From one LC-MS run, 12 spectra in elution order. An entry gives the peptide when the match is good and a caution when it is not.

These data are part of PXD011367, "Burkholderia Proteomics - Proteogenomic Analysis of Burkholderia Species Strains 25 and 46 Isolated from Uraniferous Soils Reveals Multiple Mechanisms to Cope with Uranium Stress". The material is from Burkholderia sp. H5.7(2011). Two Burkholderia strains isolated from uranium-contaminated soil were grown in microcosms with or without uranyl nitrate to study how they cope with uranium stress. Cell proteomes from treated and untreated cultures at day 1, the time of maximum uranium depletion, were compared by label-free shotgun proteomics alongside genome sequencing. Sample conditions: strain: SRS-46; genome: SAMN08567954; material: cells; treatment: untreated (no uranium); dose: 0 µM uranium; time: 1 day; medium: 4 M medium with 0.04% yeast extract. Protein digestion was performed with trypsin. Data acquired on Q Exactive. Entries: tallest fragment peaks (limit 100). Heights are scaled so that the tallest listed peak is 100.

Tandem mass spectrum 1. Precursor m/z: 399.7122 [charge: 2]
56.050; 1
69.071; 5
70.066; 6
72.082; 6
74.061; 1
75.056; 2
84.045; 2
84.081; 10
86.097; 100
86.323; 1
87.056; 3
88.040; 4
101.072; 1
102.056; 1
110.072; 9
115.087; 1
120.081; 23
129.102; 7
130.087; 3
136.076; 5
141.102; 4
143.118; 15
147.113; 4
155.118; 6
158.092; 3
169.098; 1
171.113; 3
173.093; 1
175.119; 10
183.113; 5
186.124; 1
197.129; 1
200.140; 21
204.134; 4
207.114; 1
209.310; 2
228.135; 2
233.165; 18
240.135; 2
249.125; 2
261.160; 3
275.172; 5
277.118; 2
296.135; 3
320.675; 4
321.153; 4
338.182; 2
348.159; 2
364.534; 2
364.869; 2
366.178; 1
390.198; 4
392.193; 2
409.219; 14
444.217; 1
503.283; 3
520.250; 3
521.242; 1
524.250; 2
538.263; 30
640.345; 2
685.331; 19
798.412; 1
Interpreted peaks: 147.113 y1 +K, 204.134 y2 +G, 275.172 y3 +A, 390.198 y4 +D, 503.283 y5 +I, 640.345 y6 +H, 320.675 y6 2+, 296.135 b3 +SAH, 409.219 b4 +I, 524.250 b5 +D, 129.102 y1-H2O, 130.087 y1-NH3, 186.124 y2-H2O, 798.412 prec, 366.178 int(HID), 84.081 imm K-NH3, 86.097 imm L/I, 88.040 imm D, 110.072 imm H
Possible sequences:
1. SAHIDAGK (90%)

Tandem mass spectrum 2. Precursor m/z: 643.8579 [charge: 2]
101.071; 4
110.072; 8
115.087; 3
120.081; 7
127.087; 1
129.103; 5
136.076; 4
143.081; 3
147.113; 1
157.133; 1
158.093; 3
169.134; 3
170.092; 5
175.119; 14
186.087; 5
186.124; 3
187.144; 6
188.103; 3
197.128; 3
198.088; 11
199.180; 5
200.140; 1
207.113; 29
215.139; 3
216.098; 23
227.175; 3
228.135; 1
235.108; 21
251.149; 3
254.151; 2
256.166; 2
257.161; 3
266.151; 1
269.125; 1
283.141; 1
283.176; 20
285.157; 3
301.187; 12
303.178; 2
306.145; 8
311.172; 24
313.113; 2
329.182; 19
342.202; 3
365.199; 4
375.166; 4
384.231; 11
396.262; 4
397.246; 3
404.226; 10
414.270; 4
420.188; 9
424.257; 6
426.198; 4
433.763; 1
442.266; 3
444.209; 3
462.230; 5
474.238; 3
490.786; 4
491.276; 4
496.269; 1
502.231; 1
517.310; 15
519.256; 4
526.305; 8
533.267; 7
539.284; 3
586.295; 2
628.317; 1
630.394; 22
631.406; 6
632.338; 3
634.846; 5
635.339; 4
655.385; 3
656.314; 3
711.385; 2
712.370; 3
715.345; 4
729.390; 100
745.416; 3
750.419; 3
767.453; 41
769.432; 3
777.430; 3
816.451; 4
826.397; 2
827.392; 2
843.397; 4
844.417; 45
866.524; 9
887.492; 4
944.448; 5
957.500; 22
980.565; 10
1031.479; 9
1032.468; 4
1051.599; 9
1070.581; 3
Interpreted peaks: 175.119 y1 +R, 303.178 y2 +Q, 404.226 y3 +T, 517.310 y4 +L, 630.394 y5 +L, 767.453 y6 +H, 384.231 y6 2+, 866.524 y7 +V, 433.763 y7 2+, 980.565 y8 +N, 490.786 y8 2+, 1051.599 y9 +A, 526.305 y9 2+, 235.108 b2 +SF, 306.145 b3 +A, 420.188 b4 +N, 519.256 b5 +V, 656.314 b6 +H, 158.093 y1-NH3, 750.419 y6-NH3, 502.231 b5-NH3, 207.113 a2, 628.317 a6, 634.846 prec-NH3 2+, 285.157 int(ANV), 101.071 imm Q, 110.072 imm H, 120.081 imm F
Possible sequences:
1. SFANVHLLTQR picked at isotope +1 (99%)

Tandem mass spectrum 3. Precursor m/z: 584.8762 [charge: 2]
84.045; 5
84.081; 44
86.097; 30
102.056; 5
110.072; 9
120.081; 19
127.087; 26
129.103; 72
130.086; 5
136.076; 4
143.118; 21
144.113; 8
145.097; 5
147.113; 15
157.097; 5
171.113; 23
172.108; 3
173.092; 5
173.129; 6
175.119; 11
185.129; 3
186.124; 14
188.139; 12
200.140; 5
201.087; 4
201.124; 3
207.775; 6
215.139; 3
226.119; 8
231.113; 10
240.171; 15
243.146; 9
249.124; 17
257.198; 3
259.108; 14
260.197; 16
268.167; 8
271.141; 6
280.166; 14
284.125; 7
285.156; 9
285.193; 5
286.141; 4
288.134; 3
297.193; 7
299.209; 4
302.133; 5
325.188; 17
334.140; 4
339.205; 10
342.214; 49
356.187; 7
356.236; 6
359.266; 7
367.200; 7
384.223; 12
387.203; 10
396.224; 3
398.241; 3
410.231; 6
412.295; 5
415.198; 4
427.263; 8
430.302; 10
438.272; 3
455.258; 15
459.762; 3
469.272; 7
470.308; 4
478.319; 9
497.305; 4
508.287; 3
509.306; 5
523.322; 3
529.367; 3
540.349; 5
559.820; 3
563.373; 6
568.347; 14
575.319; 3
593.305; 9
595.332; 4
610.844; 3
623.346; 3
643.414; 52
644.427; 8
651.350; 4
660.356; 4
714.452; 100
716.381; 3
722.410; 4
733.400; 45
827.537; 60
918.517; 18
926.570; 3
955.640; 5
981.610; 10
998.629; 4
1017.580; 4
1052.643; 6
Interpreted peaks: 147.113 y1 +K, 260.197 y2 +I, 359.266 y3 +V, 430.302 y4 +A, 529.367 y5 +V, 643.414 y7 +GG, 714.452 y8 +A, 827.537 y9 +L, 998.629 y10 +K[+43.0058], 171.113 b2 +VA, 342.214 b3 +K[+43.0058], 129.103 y1-H2O, 130.086 y1-NH3, 412.295 y4-H2O, 981.610 y10-NH3, 1052.643 y11-NH3, 325.188 b3-NH3, 438.272 b4-NH3, 509.306 b5-NH3, 623.346 b7-NH3, 143.118 a2, 285.156 int(AGGV), 84.081 imm K-NH3, 86.097 imm L/I
Possible sequences:
1. VAK[+43.0058]LAGGVAVIK (90%)

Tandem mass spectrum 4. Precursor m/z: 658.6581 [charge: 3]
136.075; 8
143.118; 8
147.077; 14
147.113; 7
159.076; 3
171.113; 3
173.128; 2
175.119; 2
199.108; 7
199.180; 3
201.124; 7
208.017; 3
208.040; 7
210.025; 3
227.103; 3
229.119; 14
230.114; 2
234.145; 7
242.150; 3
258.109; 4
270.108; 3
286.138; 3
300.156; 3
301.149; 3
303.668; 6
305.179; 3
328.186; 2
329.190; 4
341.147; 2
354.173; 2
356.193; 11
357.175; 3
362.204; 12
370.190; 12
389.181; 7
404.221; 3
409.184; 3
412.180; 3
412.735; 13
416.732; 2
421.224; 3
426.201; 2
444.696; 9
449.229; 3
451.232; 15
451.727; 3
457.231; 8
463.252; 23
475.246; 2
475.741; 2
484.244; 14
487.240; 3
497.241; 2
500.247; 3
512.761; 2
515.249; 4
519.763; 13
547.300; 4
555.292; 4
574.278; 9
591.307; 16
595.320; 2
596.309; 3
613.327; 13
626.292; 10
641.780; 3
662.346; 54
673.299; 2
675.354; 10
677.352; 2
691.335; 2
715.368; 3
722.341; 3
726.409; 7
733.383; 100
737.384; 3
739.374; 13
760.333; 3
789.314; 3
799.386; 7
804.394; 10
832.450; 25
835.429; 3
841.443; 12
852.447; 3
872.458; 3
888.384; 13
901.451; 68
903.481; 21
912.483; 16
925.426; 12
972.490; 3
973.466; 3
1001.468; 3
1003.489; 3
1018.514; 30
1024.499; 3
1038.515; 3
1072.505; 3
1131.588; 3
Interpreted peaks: 175.119 y1 +R, 329.190 y3 +GP, 547.300 y5 +AF, 675.354 y6 +Q, 804.394 y7 +E, 901.451 y8 +P, 451.232 y8 2+, 972.490 y9 +A, 739.374 y13 2+, 409.184 b4, 760.333 b7 +STY, 888.384 b8 +Q, 444.696 b8 2+, 1001.468 b9 +L, 1072.505 b10 +A, 426.201 int(APEQ), 136.075 imm Y
Possible sequences:
1. VGDHSTYQLAPEQAFGPR picked at isotope +1 (99%)

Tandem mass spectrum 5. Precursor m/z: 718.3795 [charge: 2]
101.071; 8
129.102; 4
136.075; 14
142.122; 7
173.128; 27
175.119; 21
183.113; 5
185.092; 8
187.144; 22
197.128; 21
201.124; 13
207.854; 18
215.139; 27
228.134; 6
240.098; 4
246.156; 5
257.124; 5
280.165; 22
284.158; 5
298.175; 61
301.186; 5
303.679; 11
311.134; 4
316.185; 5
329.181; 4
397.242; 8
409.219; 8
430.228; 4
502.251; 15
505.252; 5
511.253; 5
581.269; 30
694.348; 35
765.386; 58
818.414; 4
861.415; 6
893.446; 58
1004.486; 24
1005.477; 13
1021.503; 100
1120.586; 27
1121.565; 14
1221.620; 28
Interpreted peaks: 175.119 y1 +R, 246.156 y2 +A, 409.219 y3 +Y, 581.269 y4 +D[+57.0215], 694.348 y5 +I, 765.386 y6 +A, 893.446 y7 +Q, 1021.503 y8 +Q, 511.253 y8 2+, 1221.620 y10 +TV, 215.139 b2 +IT, 316.185 b3 +T, 1004.486 y8-NH3, 502.251 y8-H2O 2+, 197.128 b2-H2O, 298.175 b3-H2O, 397.242 b4-H2O, 187.144 a2, 173.128 int(TV-CO), 183.113 int(TV-H2O), 201.124 int(TV), 228.134 int(VQ), 257.124 int(QQ), 329.181 int(TVQ), 430.228 int(TTVQ), 101.071 imm Q, 136.075 imm Y
Possible sequences:
1. ITTVQQAID[+57.0215]YAR (90%)

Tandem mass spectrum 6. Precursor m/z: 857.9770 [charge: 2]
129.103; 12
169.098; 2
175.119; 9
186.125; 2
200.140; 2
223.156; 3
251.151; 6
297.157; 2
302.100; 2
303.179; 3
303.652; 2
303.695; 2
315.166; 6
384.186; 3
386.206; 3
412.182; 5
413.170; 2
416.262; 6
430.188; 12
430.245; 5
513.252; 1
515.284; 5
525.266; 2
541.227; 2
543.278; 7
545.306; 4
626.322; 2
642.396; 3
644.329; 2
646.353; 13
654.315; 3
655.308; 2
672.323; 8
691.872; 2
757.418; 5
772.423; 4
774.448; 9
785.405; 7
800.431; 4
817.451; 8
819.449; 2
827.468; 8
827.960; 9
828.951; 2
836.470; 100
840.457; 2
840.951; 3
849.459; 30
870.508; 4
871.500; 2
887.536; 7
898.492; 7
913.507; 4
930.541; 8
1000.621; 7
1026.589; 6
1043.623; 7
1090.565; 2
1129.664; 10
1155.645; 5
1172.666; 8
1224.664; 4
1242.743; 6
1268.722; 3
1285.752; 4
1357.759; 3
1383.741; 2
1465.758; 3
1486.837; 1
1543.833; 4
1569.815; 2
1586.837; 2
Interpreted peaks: 175.119 y1 +R, 303.179 y2 +Q, 416.262 y3 +L, 545.306 y4 +E, 646.353 y5 +T, 817.451 y6 +K[+43.0058], 930.541 y7 +L, 1043.623 y8 +L, 1172.666 y9 +E, 1285.752 y10 +I, 1586.837 y13 +GED, 186.125 b2 +KG, 315.166 b3 +E, 543.278 b5 +DI, 672.323 b6 +E, 785.405 b7 +L, 898.492 b8 +L, 800.431 y6-NH3, 913.507 y7-NH3, 1026.589 y8-NH3, 1155.645 y9-NH3, 1268.722 y10-NH3, 1383.741 y11-NH3, 1569.815 y13-NH3, 169.098 b2-NH3, 297.157 b3-H2O, 412.182 b4-H2O, 413.170 b4-NH3, 525.266 b5-H2O, 654.315 b6-H2O, 515.284 a5, 644.329 a6, 849.459 prec-NH3 2+, 302.100 int(GED)
Possible sequences:
1. KGEDIELLK[+43.0058]TELQR (90%)

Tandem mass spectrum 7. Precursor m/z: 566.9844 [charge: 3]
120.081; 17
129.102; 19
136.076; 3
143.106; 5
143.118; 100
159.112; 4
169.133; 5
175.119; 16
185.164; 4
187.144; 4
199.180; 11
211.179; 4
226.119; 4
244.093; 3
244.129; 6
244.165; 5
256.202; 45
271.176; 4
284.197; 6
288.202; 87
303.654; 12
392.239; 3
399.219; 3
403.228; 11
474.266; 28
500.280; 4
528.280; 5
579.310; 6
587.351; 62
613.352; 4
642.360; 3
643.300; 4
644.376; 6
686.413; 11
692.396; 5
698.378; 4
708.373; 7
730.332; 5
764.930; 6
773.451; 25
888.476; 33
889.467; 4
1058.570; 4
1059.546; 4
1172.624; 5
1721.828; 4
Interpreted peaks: 175.119 y1 +R, 288.202 y2 +L, 403.228 y3 +D, 474.266 y4 +A, 587.351 y5 +L, 686.413 y6 +V, 773.451 y7 +S, 888.476 y8 +D, 1058.570 y10 +GI, 1172.624 y11 +N, 708.373 y13 2+ +DK, 764.930 y14 2+ +I, 284.197 b2 +[+57.0215]-LI, 399.219 b3 +D, 698.378 b6 +KNG, 613.352 b11 2+, 271.176 y2-NH3, 642.360 y12-NH3 2+, 143.118 a1, 256.202 a2, 244.129 int(DK)
Possible sequences:
1. [+57.0215]-LIDKNGIDSVLADLR (90%)

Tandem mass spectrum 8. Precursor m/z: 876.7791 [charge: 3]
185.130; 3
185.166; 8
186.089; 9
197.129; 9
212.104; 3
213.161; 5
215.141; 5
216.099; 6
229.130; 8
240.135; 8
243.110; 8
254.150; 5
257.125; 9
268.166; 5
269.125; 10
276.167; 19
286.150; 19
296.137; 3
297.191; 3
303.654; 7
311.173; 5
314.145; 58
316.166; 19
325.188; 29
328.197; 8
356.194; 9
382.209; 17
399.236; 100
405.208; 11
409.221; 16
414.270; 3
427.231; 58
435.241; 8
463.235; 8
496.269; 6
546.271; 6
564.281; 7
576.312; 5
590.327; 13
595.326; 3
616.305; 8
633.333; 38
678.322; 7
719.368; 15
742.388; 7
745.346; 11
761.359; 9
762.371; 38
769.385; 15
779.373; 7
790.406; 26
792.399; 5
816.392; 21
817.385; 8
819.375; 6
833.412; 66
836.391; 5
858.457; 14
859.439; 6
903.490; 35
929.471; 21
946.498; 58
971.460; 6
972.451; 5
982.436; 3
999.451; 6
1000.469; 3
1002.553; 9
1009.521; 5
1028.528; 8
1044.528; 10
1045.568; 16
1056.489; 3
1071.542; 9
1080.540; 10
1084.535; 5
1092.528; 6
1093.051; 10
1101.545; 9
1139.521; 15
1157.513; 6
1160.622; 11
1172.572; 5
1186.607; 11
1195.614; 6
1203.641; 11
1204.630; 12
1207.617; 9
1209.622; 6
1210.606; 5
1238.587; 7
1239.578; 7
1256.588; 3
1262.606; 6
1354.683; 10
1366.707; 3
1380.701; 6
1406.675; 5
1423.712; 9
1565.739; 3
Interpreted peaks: 276.167 y2 +TR, 405.208 y3 +E, 576.312 y4 +K[+43.0058], 633.333 y5 +G, 762.371 y6 +E, 833.412 y7 +A, 946.498 y8 +I, 1045.568 y9 +V, 1203.641 y11 +GT, 1366.707 y12 +Y, 1423.712 y13 +G, 1101.545 y20 2+, 1186.607 y22 2+ +GI, 186.089 b3 +AGG, 257.125 b4 +A, 314.145 b5 +G, 427.231 b6 +I, 595.326 b8 +PA, 742.388 b9 +F, 1262.606 b14, 616.305 y5-NH3, 745.346 y6-NH3, 816.392 y7-NH3, 929.471 y8-NH3, 1028.528 y9-NH3, 1406.675 y13-NH3, 1092.528 y20-H2O 2+, 1093.051 y20-NH3 2+, 296.137 b5-H2O, 409.221 b6-H2O, 1565.739 b17-H2O, 229.130 a4, 286.150 a5, 399.236 a6, 185.130 int(IA), 185.166 int(VI-CO), 213.161 int(VI), 216.099 int(TN), 243.110 int(GGAG), 268.166 int(GIP), 316.166 int(PAF), 463.235 int(PAFF), 564.281 int(PAFFT), 678.322 int(PAFFTN)
Possible sequences:
1. AGGAGIPAFFTNTGYGTVIAEGK[+43.0058]ETR (90%)

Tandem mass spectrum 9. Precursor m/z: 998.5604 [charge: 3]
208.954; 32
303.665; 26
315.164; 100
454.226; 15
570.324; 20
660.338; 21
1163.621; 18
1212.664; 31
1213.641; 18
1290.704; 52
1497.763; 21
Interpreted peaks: 660.338 y6, 1212.664 y25 2+, 1290.704 y27 2+ +GV, 315.164 b3 +SNL, 570.324 b6 +VGV, 1213.641 b13, 454.226 b5-NH3
Possible sequences:
1. SNLVGVVTN[+0.9840]GTAVLGLGNIGPLASKPVMEGK (45%)
2. SNLVGVVTNGTAVLGLGNIGPLASKPVMEGK picked at isotope +1 (10%)
3. none of these (45%)
Either deamidation, or the instrument picked a heavier isotope.

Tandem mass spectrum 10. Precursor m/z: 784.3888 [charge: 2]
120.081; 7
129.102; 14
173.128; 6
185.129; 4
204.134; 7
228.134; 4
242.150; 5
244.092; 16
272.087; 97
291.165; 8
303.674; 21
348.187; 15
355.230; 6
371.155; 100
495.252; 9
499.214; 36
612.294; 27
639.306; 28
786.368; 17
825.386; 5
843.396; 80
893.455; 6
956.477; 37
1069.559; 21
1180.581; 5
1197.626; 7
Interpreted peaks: 204.134 y2 +GK, 291.165 y3 +S, 348.187 y4 +G, 495.252 y5 +F, 639.306 y7 +GS, 786.368 y8 +F, 843.396 y9 +G, 956.477 y10 +I, 1069.559 y11 +L, 1197.626 y12 +Q, 272.087 b3 +[+27.9949]-GDA, 371.155 b4 +V, 499.214 b5 +Q, 612.294 b6 +L, 129.102 y1-H2O, 825.386 y9-H2O, 1180.581 y12-NH3, 244.092 a3, 228.134 int(VQ), 242.150 int(QL), 355.230 int(QLI), 120.081 imm F
Possible sequences:
1. [+27.9949]-GDAVQLIGFGSFGSGK (90%)

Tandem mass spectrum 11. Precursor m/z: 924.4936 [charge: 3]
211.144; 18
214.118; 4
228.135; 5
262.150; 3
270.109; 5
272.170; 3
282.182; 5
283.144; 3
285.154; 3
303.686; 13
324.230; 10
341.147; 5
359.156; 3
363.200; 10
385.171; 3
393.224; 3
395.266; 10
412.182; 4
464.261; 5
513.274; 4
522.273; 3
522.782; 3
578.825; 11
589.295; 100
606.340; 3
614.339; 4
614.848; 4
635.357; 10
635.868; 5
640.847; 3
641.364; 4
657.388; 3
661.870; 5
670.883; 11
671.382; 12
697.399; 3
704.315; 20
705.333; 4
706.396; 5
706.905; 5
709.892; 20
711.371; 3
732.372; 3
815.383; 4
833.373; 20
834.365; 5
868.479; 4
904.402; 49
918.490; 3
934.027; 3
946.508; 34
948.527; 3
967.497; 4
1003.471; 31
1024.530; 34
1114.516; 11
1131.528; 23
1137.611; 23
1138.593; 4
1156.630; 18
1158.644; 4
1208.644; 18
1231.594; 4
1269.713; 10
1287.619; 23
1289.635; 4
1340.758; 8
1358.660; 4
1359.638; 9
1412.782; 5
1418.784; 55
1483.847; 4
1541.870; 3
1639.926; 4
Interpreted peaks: 262.150 y2 +SR, 363.200 y3 +T, 589.295 y5 +PE, 704.315 y6 +D, 833.373 y7 +E, 904.402 y8 +A, 1003.471 y9 +V, 1131.528 y10 +Q, 1287.619 y12 +GV, 1358.660 y13 +A, 732.372 b6, 946.508 b8 +TL, 522.273 b9 2+ +P, 1156.630 b10 +L, 578.825 b10 2+, 1269.713 b11 +L, 635.357 b11 2+, 1340.758 b12 +A, 670.883 b12 2+, 706.396 b13 2+ +A, 1114.516 y10-NH3, 513.274 b9-H2O 2+, 661.870 b12-H2O 2+, 697.399 b13-H2O 2+, 1289.635 b25-NH3 2+, 211.144 int(LP), 214.118 int(AAA), 228.135 int(VQ), 285.154 int(GVQ), 324.230 int(LPL), 395.266 int(PLLA), 671.382 b12 2+ isotope
Possible sequences:
1. GRIFEETLPLLAAAGVQVAEDPETSR picked at isotope +2 (99%)

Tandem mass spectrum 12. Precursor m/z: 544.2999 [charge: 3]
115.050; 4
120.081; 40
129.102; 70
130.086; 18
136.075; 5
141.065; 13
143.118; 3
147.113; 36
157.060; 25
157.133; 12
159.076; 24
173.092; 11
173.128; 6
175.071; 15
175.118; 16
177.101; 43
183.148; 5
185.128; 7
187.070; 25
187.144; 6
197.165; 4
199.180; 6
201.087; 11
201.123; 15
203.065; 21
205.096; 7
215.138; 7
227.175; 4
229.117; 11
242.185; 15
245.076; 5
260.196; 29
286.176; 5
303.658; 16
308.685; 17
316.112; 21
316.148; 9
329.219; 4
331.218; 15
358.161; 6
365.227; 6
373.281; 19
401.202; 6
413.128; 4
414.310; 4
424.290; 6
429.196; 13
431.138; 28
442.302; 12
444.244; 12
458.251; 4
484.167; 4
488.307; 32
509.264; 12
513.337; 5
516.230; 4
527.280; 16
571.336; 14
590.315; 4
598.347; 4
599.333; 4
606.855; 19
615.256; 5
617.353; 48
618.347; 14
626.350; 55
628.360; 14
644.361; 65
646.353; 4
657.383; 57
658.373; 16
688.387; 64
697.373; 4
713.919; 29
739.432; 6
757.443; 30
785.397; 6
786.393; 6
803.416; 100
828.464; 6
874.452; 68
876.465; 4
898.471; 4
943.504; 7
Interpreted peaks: 147.113 y1 +K, 260.196 y2 +L, 373.281 y3 +L, 187.144 y3 2+, 488.307 y4 +D, 617.353 y5 +E, 688.387 y6 +A, 803.416 y7 +D, 874.452 y8 +A, 658.373 y12 2+, 203.065 b2 +SD, 316.148 b3 +I, 444.244 b4 +K, 644.361 b6 +TV, 757.443 b7 +L, 943.504 b9 +AD, 129.102 y1-H2O, 130.086 y1-NH3, 242.185 y2-H2O, 599.333 y5-H2O, 785.397 y7-H2O, 786.393 y7-NH3, 527.280 b5-H2O, 626.350 b6-H2O, 739.432 b7-H2O, 175.071 a2, 157.133 int(LA-CO), 159.076 int(AD-CO), 173.092 int(AE-CO), 173.128 int(TV-CO), 185.128 int(LA), 187.070 int(AD), 199.180 int(LL-CO), 201.087 int(AE), 201.123 int(TV), 227.175 int(LL), 229.117 int(DI), 245.076 int(ED), 316.112 int(DAE), 329.219 int(KTV), 358.161 int(EDL), 429.196 int(AEDL), 431.138 int(DAED), 442.302 int(IKTV)
Possible sequences:
1. SDIKTVLADAEDLLK (99%)